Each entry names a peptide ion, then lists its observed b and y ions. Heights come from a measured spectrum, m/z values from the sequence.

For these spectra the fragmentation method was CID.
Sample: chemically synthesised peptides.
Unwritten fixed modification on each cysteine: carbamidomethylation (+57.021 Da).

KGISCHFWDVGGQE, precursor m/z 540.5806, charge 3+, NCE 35
[
'186.124' '12' (b2+)
'276.119' '16' (y2+)
'299.208' '13' (b3+)
'333.140' '11' (y3+)
'342.168' '17' (b6++)
'386.240' '1' (b4+)
'390.162' '26' (y4+)
'415.703' '7' (b7++)
'489.230' '15' (y5+)
'508.742' '36' (b8++)
'546.270' '3' (b5+)
'566.256' '77' (b9++)
'604.257' '6' (y6+)
'615.790' '334' (b10++)
'644.301' '351' (b11++)
'661.267' '5' (y11++)
'672.811' '555' (b12++)
'683.329' '12' (b6+)
'717.809' '5' (y12++)
'736.841' '999' (b13++)
'746.320' '29' (y13++)
'790.337' '3' (y7+)
'830.398' '3' (b7+)
'937.405' '1' (y8+)
'1016.477' '1' (b8+)
'1074.464' '2' (y9+)
'1131.504' '2' (b9+)
'1230.572' '1' (b10+)
'1344.615' '1' (b12+)
]

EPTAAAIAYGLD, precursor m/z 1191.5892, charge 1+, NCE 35
[
'399.187' '2' (b4+)
'467.214' '13' (y4+)
'470.225' '12' (b5+)
'538.251' '12' (y5+)
'541.262' '59' (b6+)
'651.335' '36' (y6+)
'654.346' '187' (b7+)
'722.372' '31' (y7+)
'725.383' '251' (b8+)
'793.409' '34' (y8+)
'864.446' '17' (y9+)
'888.446' '521' (b9+)
'945.468' '365' (b10+)
'965.494' '13' (y10+)
'1058.552' '999' (b11+)
'1062.547' '4' (y11+)
]

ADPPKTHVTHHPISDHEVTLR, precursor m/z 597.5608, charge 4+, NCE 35
[
'175.119' '8' (y1+)
'187.071' '21' (b2+)
'195.129' '11' (y3++)
'252.145' '1' (y6+++)
'255.140' '5' (b5++)
'284.124' '5' (b3+)
'288.203' '8' (y2+)
'290.487' '1' (y7+++)
'305.663' '2' (b6++)
'309.184' '4' (y5++)
'316.503' '1' (b9+++)
'319.498' '3' (y8+++)
'357.193' '1' (y9+++)
'362.189' '1' (b10+++)
'374.193' '6' (b7++)
'377.714' '112' (y6++)
'381.177' '29' (b4+)
'389.251' '57' (y3+)
'389.544' '57' (y10+++)
'423.727' '11' (b8++)
'440.227' '3' (b12+++)
'478.743' '24' (y8++)
'480.916' '56' (y12+++)
'488.319' '151' (y4+)
'509.272' '22' (b5+)
'514.599' '63' (y13+++)
'542.780' '67' (b10++)
'610.320' '6' (b6+)
'611.310' '46' (b11++)
'617.362' '106' (y5+)
'633.975' '138' (b17+++)
'652.341' '123' (y11++)
'666.998' '14' (b18+++)
'669.689' '31' (y17+++)
'702.040' '9' (y18+++)
'716.378' '13' (b13++)
'720.871' '57' (y12++)
'734.391' '999' (y19+++)
'738.375' '3' (b20+++)
'747.378' '17' (b7+)
'754.421' '34' (y6+)
'771.395' '83' (y13++)
'772.733' '31' (y20+++)
'817.408' '61' (b15++)
'820.929' '16' (y14++)
'846.447' '10' (b8+)
'869.448' '10' (y7+)
'885.937' '12' (b16++)
'889.458' '10' (y15++)
'939.982' '14' (y16++)
'947.495' '5' (b9+)
'950.458' '2' (b17++)
'956.480' '29' (y8+)
'1004.030' '2' (y17++)
'1050.516' '1' (b19++)
'1052.556' '2' (y18++)
'1069.564' '6' (y9+)
'1084.553' '5' (b10+)
'1166.616' '35' (y10+)
'1303.675' '1' (y11+)
]

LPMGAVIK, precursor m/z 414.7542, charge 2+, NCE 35
[
'147.113' '8' (y1+)
'211.144' '49' (b2+)
'244.166' '3' (y5++)
'260.197' '7' (y2+)
'309.686' '24' (y6++)
'342.185' '12' (b3+)
'358.212' '999' (y7++)
'399.206' '4' (b4+)
'430.302' '4' (y4+)
'470.243' '4' (b5+)
'487.324' '75' (y5+)
'569.312' '14' (b6+)
'618.364' '220' (y6+)
'682.396' '23' (b7+)
'715.417' '144' (y7+)
]

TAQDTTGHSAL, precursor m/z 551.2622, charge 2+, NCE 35
[
'173.092' '72' (b2+)
'203.139' '41' (y2+)
'290.171' '25' (y3+)
'293.153' '8' (y6++)
'301.151' '32' (b3+)
'401.190' '10' (y8++)
'406.680' '22' (b8++)
'416.178' '116' (b4+)
'427.230' '38' (y4+)
'450.196' '85' (b9++)
'465.220' '999' (y9++)
'484.251' '186' (y5+)
'485.715' '937' (b10++)
'500.738' '43' (y10++)
'517.225' '90' (b5+)
'585.299' '182' (y6+)
'618.273' '74' (b6+)
'675.294' '16' (b7+)
'686.347' '191' (y7+)
'801.374' '355' (y8+)
'812.353' '66' (b8+)
'899.385' '52' (b9+)
'929.432' '223' (y9+)
'970.422' '145' (b10+)
'1000.469' '7' (y10+)
]

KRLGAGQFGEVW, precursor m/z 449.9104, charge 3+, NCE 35
[
'143.105' '1' (b2++)
'199.647' '1' (b3++)
'205.097' '210' (y1+)
'228.158' '1' (b4++)
'263.677' '1' (b5++)
'285.203' '1' (b2+)
'292.187' '1' (b6++)
'304.166' '32' (y2+)
'356.217' '4' (b7++)
'429.751' '8' (b8++)
'433.208' '3' (y3+)
'455.309' '1' (b4+)
'458.262' '2' (b9++)
'490.230' '2' (y4+)
'526.346' '1' (b5+)
'572.317' '999' (b11++)
'583.367' '1' (b6+)
'610.315' '2' (y11++)
'637.298' '1' (y5+)
'711.426' '1' (b7+)
'765.357' '1' (y6+)
'822.378' '1' (y7+)
'858.494' '1' (b8+)
'950.437' '1' (y9+)
'1044.558' '1' (b10+)
'1063.521' '1' (y10+)
]

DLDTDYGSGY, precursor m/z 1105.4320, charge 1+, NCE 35
[
'326.135' '7' (y3+)
'344.145' '14' (b3+)
'383.156' '18' (y4+)
'445.193' '36' (b4+)
'546.219' '285' (y5+)
'560.220' '67' (b5+)
'661.246' '125' (y6+)
'723.283' '705' (b6+)
'762.294' '292' (y7+)
'780.305' '360' (b7+)
'867.337' '999' (b8+)
'877.321' '122' (y8+)
'924.358' '617' (b9+)
'990.405' '16' (y9+)
]

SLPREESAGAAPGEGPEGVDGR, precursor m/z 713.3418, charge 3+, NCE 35
[
'201.123' '1' (b2+)
'232.140' '22' (y2+)
'292.164' '1' (b5++)
'298.176' '2' (b3+)
'347.167' '30' (y3+)
'356.685' '1' (b6++)
'365.180' '13' (y7++)
'393.691' '9' (y8++)
'400.201' '5' (b7++)
'435.719' '41' (b8++)
'446.236' '10' (y4+)
'454.277' '3' (b4+)
'458.212' '3' (y9++)
'464.230' '8' (b9++)
'499.749' '70' (b10++)
'503.257' '29' (y5+)
'535.249' '999' (y11++)
'535.267' '999' (b11++)
'570.768' '94' (y12++)
'583.794' '42' (b12++)
'606.286' '29' (y13++)
'612.304' '25' (b13++)
'632.300' '6' (y6+)
'670.315' '16' (y15++)
'676.826' '139' (b14++)
'705.336' '33' (b15++)
'729.353' '58' (y7+)
'753.863' '1' (b16++)
'778.353' '1' (y17++)
'786.374' '119' (y8+)
'799.394' '4' (b7+)
'818.384' '15' (b17++)
'846.895' '9' (b18++)
'870.432' '24' (b8+)
'896.429' '70' (b19++)
'915.417' '26' (y9+)
'920.925' '3' (y19++)
'927.453' '7' (b9+)
'953.943' '13' (b20++)
'969.451' '43' (y20++)
'972.438' '24' (y10+)
'982.453' '4' (b21++)
'998.490' '59' (b10+)
'1025.993' '1' (y21++)
'1069.491' '764' (y11+)
'1069.527' '764' (b11+)
'1140.528' '17' (y12+)
'1211.565' '2' (y13+)
'1223.601' '2' (b13+)
'1352.644' '3' (b14+)
'1409.666' '7' (b15+)
]

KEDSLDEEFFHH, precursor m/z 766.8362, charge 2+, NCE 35
[
'258.145' '56' (b2+)
'293.136' '58' (y2+)
'373.172' '171' (b3+)
'409.182' '12' (b7++)
'423.182' '9' (y6++)
'440.204' '100' (y3+)
'460.204' '23' (b4+)
'537.238' '22' (y8++)
'547.238' '3' (b9++)
'573.288' '120' (b5+)
'580.754' '37' (y9++)
'587.273' '263' (y4+)
'620.772' '15' (b10++)
'638.267' '47' (y10++)
'688.315' '516' (b6+)
'689.302' '620' (b11++)
'702.789' '277' (y11++)
'716.315' '235' (y5+)
'817.357' '163' (b7+)
'845.358' '517' (y6+)
'946.400' '212' (b8+)
'960.385' '387' (y7+)
'1073.469' '117' (y8+)
'1093.468' '165' (b9+)
'1160.501' '315' (y9+)
'1240.537' '370' (b10+)
'1275.528' '234' (y10+)
'1377.596' '999' (b11+)
'1404.570' '126' (y11+)
]

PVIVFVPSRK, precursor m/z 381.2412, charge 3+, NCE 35
[
'147.113' '18' (y1+)
'197.128' '111' (b2+)
'244.153' '573' (y4++)
'293.687' '30' (y5++)
'303.214' '8' (y2+)
'310.213' '58' (b3+)
'367.221' '50' (y6++)
'390.246' '45' (y3+)
'409.281' '93' (b4+)
'416.756' '70' (y7++)
'473.298' '501' (y8++)
'487.299' '999' (y4+)
'498.305' '11' (b9++)
'522.832' '164' (y9++)
'556.349' '692' (b5+)
'586.367' '26' (y5+)
'655.418' '88' (b6+)
'733.436' '26' (y6+)
'832.504' '2' (y7+)
]

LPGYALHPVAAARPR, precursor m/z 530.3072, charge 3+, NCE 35
[
'175.119' '11' (y1+)
'211.144' '40' (b2+)
'250.159' '11' (y4++)
'268.166' '14' (b3+)
'272.172' '10' (y2+)
'285.677' '6' (y5++)
'321.196' '4' (y6++)
'376.708' '3' (b7++)
'419.256' '106' (y8++)
'425.235' '5' (b8++)
'428.273' '5' (y3+)
'431.229' '37' (b4+)
'487.786' '245' (y9++)
'499.310' '35' (y4+)
'502.266' '125' (b5+)
'510.287' '187' (b10++)
'544.328' '196' (y10++)
'570.347' '13' (y5+)
'579.846' '431' (y11++)
'581.324' '46' (b12++)
'615.350' '24' (b6+)
'641.384' '27' (y6+)
'659.375' '10' (b13++)
'661.378' '175' (y12++)
'689.889' '999' (y13++)
'707.901' '22' (b14++)
'738.415' '301' (y14++)
'740.453' '6' (y7+)
'752.409' '61' (b7+)
'837.505' '14' (y8+)
'849.462' '3' (b8+)
'948.530' '2' (b9+)
'974.564' '1' (y9+)
'1019.567' '1' (b10+)
'1090.604' '1' (b11+)
'1321.749' '1' (y12+)
]